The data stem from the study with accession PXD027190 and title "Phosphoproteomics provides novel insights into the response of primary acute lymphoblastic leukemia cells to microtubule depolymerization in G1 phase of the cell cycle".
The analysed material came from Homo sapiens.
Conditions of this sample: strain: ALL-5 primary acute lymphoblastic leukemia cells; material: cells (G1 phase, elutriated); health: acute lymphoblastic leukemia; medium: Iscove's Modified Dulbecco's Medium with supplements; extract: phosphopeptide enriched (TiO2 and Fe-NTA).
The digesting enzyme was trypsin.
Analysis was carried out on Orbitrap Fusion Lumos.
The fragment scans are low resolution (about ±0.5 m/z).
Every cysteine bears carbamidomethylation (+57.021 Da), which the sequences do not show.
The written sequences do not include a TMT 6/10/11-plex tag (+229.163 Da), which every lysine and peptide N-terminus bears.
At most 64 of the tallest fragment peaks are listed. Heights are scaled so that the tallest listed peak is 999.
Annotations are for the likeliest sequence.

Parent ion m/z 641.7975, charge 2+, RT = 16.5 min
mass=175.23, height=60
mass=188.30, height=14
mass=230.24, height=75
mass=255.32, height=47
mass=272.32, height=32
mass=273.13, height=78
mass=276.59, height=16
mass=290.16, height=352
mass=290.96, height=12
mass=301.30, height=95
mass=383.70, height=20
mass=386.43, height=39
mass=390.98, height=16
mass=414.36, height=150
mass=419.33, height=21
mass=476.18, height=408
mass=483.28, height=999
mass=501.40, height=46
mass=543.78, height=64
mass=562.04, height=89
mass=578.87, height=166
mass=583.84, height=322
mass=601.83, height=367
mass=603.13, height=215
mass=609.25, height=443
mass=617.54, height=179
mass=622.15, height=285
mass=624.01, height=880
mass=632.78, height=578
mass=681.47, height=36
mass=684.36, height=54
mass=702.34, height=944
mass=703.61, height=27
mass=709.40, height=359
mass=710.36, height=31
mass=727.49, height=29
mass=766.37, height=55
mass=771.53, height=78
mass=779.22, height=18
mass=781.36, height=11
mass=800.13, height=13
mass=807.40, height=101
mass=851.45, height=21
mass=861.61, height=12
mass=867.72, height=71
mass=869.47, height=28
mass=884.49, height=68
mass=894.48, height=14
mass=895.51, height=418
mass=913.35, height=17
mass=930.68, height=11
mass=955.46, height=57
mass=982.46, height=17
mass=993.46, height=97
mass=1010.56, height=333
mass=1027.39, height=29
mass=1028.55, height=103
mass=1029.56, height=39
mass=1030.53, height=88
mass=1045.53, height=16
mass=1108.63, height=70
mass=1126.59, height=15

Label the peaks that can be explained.
175.23	y(1) +R
290.16	y(2) +D
419.33	y(3) +E
476.18	y(4) +G
702.34	y(6) +PE
869.47	y(7) +S[Phospho]
301.30	b(1) +A
414.36	b(2) +I
807.40	b(5) +S[Phospho]PE
993.46	b(7) +GE
1108.63	b(8) +D
684.36	y(6)-H2O
851.45	y(7)-H2O
884.49	y(8)-H3PO4
483.28	b(3)-H3PO4
709.40	b(5)-H3PO4
766.37	b(6)-H3PO4
895.51	b(7)-H3PO4
1010.56	b(8)-H3PO4
632.78	precursor-H2O^2+
710.36	b(5)-H3PO4 isotope

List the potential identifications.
{"AIS[Phospho]PEGEDR": "99%"}

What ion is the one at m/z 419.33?
The m/z 419.33 peak is y(3), meaning the last 3 residues (EDR), charge 1+.

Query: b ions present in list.
b1, b2, b5, b7 and b8.

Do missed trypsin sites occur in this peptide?
No site was missed.

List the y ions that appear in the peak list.
y1, y2, y3, y4, y6 and y7.